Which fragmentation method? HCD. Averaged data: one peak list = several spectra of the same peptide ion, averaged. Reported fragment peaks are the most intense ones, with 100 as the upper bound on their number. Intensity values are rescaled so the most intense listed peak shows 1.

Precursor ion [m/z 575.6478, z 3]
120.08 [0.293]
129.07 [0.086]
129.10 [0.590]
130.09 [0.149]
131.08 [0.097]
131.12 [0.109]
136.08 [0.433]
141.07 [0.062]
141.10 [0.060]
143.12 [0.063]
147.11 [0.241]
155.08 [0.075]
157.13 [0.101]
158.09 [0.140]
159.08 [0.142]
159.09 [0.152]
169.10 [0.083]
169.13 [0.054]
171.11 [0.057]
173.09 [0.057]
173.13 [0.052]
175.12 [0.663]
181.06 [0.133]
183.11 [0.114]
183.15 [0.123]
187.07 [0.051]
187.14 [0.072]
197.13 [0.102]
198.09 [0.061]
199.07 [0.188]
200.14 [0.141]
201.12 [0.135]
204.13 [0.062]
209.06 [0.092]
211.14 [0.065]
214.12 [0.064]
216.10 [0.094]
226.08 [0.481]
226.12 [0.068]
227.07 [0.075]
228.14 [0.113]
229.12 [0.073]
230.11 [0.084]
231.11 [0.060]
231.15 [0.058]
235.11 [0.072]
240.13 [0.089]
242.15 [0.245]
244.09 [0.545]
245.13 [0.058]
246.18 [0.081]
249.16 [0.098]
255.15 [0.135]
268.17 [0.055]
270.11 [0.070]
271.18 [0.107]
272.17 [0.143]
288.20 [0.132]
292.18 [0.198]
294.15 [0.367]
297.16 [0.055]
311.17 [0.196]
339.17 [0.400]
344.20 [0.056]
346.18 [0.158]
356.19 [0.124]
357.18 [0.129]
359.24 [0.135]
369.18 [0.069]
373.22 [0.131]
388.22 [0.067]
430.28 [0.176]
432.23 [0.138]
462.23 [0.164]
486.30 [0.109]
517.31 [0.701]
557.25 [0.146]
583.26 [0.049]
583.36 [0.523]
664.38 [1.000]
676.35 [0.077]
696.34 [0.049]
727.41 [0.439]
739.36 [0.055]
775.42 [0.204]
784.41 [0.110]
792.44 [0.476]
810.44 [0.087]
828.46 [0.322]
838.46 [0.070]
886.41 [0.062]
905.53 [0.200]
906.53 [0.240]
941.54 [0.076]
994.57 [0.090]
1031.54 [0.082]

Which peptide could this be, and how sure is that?
#1 AGVNGGSGIALTGSPITPR [0.99]

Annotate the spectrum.
175.12 is y1 | 583.36 is y5 | 727.41 is y7 | 828.46 is y8 | 242.15 is int GIA | 292.18 is y5++ | 272.17 is y2 | 200.14 is a3 | 158.09 is y1-NH3 | 255.15 is y2-NH3 | 373.22 is y3 | 356.19 is y3-NH3 | 228.14 is b3 | 486.30 is y4 | 994.57 is y10-H2O | 810.44 is y8-H2O | 129.07 is b2 | 941.54 is y9

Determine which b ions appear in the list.
b2 and b3.

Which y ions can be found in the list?
y1, y2, y3, y4, y5, y7, y8 and y9.